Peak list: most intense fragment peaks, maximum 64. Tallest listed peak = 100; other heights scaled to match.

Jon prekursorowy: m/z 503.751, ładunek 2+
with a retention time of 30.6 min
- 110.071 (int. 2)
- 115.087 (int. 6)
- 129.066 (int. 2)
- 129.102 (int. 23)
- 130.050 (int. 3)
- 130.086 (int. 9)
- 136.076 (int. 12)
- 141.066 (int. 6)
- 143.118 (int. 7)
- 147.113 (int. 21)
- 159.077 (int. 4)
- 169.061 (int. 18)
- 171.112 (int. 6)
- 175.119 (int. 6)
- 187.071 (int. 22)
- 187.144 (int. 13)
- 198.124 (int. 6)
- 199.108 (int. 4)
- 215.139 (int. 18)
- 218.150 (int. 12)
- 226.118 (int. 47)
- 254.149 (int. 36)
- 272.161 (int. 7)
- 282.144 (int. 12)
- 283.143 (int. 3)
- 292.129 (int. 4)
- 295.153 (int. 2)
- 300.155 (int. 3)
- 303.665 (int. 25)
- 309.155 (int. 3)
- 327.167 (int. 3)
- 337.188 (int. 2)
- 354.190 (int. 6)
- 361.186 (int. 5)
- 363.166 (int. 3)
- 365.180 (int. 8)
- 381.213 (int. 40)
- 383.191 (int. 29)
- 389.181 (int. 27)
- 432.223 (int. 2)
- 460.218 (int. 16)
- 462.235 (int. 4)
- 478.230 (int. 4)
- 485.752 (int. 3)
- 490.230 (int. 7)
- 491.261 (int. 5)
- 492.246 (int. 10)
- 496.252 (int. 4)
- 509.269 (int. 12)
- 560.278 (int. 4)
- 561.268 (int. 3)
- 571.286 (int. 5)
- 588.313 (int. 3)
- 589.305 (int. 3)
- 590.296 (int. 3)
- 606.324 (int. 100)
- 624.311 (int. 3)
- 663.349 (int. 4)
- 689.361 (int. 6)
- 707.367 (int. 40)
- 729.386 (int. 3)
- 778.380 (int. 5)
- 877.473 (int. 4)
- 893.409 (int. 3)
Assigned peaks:
ion	m/z
y1 +R	175.119
y4 +SYA	496.252
y5 +Q	624.311
y6^2 +P	361.186
y7 +G	778.380
y8 +D	893.409
b4	383.191
b4-H2O	365.180
Y immonium	136.076
Proposed peptide: LDGPQSYAR
Reliability: 90%
Modified residues: none
Molecular formula: C43H67N13O15
Calculated monoisotopic mass: 1005.4880 Da
Matched intensity: 10%
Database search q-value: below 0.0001
Protein: Substrate-binding region of ABC-type glycine betaine transport system: QATfamily (Rmet_0800, Q1LQ90)
Residues: 116-124
Measured neutral mass: 1005.487 Da
Residues whose order the peaks leave open: S6-A8

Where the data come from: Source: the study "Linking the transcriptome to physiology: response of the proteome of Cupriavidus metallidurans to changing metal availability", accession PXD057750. Organism of origin: Cupriavidus metallidurans CH34. Sample conditions: medium: Tris-buffered mineral salt medium with sodium gluconate. The protease used was trypsin. Data were collected with HCD fragmentation on Orbitrap Exploris 480.